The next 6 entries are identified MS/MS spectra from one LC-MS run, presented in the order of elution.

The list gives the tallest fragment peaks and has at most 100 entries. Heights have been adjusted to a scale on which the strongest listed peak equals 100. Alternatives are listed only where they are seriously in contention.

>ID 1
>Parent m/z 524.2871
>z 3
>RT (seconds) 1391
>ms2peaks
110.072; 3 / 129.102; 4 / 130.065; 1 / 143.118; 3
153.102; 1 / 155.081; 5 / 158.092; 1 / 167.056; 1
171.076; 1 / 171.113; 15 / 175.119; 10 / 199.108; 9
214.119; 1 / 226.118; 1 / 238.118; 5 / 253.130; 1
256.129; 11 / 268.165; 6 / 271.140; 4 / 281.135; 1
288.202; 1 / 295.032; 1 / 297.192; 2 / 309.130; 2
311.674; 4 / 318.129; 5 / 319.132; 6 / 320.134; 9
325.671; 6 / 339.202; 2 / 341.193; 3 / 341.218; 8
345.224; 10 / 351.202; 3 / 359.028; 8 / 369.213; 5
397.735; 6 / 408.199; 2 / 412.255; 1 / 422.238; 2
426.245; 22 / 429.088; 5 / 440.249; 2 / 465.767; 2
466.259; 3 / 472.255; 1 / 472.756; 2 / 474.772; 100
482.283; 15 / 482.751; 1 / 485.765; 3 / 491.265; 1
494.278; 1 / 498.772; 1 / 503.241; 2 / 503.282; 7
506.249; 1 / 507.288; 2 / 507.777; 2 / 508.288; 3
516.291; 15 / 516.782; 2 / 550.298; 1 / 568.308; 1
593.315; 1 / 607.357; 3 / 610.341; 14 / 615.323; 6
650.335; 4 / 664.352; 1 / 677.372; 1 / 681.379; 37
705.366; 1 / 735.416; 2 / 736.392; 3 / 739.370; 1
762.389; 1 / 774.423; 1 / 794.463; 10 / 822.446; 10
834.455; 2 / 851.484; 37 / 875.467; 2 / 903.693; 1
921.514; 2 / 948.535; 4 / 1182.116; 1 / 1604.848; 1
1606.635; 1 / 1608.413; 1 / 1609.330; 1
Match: VK[GG]GGGHVSQVYAVR
Probability: 0.90
Precursor error: +1.2 ppm; Bond coverage: 9 of 13
Assigned peaks:
immonium H	110.072
y1-NH3	158.092
y1	175.119
b6^2	325.671
y3	345.224
b9^2	482.751
y4-NH3	491.265
y4	508.288
y5	607.357
y12^2	615.323
b6	650.335
y6	735.416
y13^2	736.392
y7	822.446
y8	921.514

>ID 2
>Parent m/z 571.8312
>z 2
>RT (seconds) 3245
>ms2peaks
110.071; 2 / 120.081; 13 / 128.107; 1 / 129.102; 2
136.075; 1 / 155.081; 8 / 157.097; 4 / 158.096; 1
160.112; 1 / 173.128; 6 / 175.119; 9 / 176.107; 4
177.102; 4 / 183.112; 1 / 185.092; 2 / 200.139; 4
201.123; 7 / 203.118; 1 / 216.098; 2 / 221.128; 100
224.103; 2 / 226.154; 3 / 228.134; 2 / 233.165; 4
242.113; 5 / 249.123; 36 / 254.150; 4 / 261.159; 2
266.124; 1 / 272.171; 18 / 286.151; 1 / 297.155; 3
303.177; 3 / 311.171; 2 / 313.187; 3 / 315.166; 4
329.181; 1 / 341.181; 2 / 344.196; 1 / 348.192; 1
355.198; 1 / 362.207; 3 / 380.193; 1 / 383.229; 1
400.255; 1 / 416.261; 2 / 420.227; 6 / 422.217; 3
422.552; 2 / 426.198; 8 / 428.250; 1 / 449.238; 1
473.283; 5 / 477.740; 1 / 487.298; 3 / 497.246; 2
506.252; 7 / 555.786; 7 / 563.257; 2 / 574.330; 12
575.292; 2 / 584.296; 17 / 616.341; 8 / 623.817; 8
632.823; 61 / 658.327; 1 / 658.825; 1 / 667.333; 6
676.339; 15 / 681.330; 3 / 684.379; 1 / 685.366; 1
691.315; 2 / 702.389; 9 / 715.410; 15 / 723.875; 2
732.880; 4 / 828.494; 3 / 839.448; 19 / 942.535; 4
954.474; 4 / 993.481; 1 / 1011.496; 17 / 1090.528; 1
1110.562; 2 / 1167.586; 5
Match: VTNIVEAAAVR
Probability: 0.90
Precursor error: +2.0 ppm; Bond coverage: 7 of 10
Assigned peaks:
a2	173.128
y1	175.119
b2-H2O	183.112
b2	201.123
b3-H2O	297.155
b3	315.166
a4	400.255
y4	416.261
b4	428.250
y5	487.298
y6	616.341
y7	715.410
y8	828.494
y9	942.535
Probable second peptide in the scan: TFLSPGVGDHQTGLQR (3+), giving b2 249.123, y2 303.177, b3 362.207, b4 449.238, y4 473.283, y5 574.330, y6 702.389, y7 839.448, y8 954.474, y9 1011.496, y10 1110.562, y11 1167.586

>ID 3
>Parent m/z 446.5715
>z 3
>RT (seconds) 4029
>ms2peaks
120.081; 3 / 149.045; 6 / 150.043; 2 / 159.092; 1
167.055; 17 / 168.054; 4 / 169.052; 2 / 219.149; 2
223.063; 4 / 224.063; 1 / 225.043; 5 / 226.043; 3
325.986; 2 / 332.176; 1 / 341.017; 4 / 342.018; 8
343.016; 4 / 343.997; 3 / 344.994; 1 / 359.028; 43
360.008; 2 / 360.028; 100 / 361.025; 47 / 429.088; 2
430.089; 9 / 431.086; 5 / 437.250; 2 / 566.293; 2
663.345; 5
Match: FVK[GG]WPEYVR
Probability: 0.90
Precursor error: -0.1 ppm; Bond coverage: 3 of 8
Assigned peaks:
immonium F	120.081
immonium W	159.092
a2	219.149
y5^2	332.176
y3	437.250
y4	566.293
y5	663.345

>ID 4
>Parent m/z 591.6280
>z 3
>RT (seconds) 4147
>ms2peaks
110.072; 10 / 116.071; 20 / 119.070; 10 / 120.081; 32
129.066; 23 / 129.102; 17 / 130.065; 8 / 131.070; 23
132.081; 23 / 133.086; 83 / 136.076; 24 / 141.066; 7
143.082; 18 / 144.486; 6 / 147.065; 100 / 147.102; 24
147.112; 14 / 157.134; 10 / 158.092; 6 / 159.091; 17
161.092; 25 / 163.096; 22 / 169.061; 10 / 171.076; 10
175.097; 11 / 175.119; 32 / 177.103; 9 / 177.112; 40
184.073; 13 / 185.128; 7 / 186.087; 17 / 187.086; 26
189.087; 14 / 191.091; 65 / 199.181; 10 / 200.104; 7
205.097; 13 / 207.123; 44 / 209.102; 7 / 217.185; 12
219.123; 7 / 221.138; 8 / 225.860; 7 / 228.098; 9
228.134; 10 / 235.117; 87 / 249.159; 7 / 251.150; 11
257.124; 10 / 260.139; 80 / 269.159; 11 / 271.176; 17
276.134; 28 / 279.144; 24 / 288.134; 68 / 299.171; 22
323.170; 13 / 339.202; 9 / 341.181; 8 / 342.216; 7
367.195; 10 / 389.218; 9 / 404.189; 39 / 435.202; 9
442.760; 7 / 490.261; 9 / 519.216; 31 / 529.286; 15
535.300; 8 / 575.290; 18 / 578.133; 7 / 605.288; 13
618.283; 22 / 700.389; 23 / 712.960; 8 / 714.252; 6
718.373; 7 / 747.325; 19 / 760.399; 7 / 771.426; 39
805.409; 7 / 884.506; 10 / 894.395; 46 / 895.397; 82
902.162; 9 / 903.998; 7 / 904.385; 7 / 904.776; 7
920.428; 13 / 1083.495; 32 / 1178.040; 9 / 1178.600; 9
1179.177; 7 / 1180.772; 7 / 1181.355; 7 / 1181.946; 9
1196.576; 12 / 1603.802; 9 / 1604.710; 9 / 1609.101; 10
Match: STGFALIYDDEASQKK
Probability: 0.90
Precursor error: -0.4 ppm; Bond coverage: 6 of 15
Assigned peaks:
immonium F	120.081
y1-H2O	129.102
immonium Y	136.076
y1	147.112
a2	161.092
b2-H2O	171.076
b2	189.087
b3-H2O	228.098
y7	805.409
y8	920.428
b10	1083.495
y10	1196.576

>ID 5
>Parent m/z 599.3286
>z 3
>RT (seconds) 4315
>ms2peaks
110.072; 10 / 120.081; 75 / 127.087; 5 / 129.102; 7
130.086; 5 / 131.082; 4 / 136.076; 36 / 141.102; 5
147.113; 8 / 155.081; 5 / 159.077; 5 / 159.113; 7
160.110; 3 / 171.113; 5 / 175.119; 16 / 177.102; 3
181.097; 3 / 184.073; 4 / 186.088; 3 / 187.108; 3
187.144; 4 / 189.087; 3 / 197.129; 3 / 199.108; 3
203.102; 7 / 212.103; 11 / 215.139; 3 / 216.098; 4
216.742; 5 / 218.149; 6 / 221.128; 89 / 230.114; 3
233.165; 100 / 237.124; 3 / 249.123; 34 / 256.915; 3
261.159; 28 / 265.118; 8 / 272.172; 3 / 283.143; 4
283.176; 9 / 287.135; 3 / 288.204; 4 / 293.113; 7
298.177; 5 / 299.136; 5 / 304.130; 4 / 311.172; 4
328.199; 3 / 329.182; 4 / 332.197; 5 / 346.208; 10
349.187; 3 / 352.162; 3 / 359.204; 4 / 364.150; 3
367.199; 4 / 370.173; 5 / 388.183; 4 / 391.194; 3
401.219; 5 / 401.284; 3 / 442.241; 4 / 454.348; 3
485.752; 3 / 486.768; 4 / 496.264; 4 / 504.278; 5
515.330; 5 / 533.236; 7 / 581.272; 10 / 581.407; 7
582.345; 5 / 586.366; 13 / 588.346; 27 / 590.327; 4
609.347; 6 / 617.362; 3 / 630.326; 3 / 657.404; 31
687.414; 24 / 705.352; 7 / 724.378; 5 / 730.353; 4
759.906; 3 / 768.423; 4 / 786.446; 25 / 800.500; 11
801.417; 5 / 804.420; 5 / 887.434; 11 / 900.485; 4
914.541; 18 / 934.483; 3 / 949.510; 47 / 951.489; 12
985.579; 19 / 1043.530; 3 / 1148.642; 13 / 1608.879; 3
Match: FIASAGTYANLVK[GG]QAK
Probability: 0.99
Precursor error: +0.6 ppm; Bond coverage: 11 of 15
Assigned peaks:
immonium F	120.081
y1-H2O	129.102
y1-NH3	130.086
int. AS-CO	131.082
immonium Y	136.076
y1	147.113
int. AS	159.077
int. AN	186.088
int. ASA-H2O	212.103
int. SAG	216.098
y2	218.149
int. ASA	230.114
a2	233.165
int. TY-CO	237.124
b2	261.159
int. TY	265.118
int. ASAG	287.135
y3-H2O	328.199
y3-NH3	329.182
b3	332.197
y3	346.208
b4-H2O	401.219
int. K[GG]QA	442.241
y4	588.346
b7-H2O	630.326
y5	687.414
y13-NH3^2	724.378
y14-NH3^2	759.906
y6	800.500
y7	914.541
y8	985.579
y9	1148.642

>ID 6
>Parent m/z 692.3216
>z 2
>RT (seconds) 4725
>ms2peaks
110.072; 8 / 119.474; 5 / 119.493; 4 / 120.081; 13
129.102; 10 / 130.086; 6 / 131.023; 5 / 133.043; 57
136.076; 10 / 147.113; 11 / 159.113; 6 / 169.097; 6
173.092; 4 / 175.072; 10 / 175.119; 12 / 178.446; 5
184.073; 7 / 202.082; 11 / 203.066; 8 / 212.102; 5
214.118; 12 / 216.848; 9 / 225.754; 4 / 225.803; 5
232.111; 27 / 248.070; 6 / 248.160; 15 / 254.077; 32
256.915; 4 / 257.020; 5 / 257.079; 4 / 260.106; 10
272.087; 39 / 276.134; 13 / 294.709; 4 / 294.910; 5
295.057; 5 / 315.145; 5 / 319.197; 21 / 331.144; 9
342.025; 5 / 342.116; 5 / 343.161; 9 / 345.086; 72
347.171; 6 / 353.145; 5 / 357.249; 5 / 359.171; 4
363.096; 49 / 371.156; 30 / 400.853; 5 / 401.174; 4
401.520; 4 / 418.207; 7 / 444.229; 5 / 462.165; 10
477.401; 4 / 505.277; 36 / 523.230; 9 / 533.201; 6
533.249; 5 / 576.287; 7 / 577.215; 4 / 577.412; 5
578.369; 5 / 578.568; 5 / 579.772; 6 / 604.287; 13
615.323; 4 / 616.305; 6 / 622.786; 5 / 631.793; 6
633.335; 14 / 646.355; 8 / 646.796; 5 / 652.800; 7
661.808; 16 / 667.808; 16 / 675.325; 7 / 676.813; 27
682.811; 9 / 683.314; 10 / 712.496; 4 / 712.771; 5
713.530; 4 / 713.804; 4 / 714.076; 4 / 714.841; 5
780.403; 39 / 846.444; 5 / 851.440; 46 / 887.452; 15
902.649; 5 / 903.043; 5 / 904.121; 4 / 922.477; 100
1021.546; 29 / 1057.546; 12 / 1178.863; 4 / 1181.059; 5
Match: DSC[Carbamidomethyl]VAAFQWATK
Probability: 0.99
Precursor error: -0.2 ppm; Bond coverage: 10 of 11
Assigned peaks:
immonium F	120.081
y1-H2O	129.102
y1-NH3	130.086
immonium C(cam)	133.043
y1	147.113
int. AT	173.092
a2	175.072
b2	203.066
int. C[Carbamidomethyl]V-CO	232.111
int. SC[Carbamidomethyl]	248.070
y2	248.160
int. C[Carbamidomethyl]V	260.106
int. FQ	276.134
int. QW	315.145
y3	319.197
int. C[Carbamidomethyl]VA	331.144
b3-H2O	345.086
int. AFQ	347.171
int. WAT	359.171
b3	363.096
int. AAFQ	418.207
b4	462.165
y4	505.277
b5	533.201
int. AFQW	533.249
y5-H2O	615.323
y5-NH3	616.305
y5	633.335
prec-H2O^2	683.314
y6	780.403
y7	851.440
y8	922.477
y9	1021.546

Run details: Sample from Phaffia rhodozyma. The study asks how the E3 ubiquitin ligase PTR1 regulates carotenoid, sterol and lipid metabolism in the astaxanthin-producing yeast Xanthophyllomyces dendrorhous. Ubiquitinated peptides from wild-type strain CBS 6938 cells were compared with those from a PTR1-disrupted mutant. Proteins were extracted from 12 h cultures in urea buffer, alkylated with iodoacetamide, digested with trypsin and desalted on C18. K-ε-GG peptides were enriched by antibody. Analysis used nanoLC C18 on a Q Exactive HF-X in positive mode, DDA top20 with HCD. The sample: strain: CBS 6938; material: cells; time: 12 h culture; extract: K-ε-GG ubiquitin remnant peptide enrichment. Peptides were produced with trypsin as the protease. MS2 spectra: HCD, acquired on Q Exactive HF-X.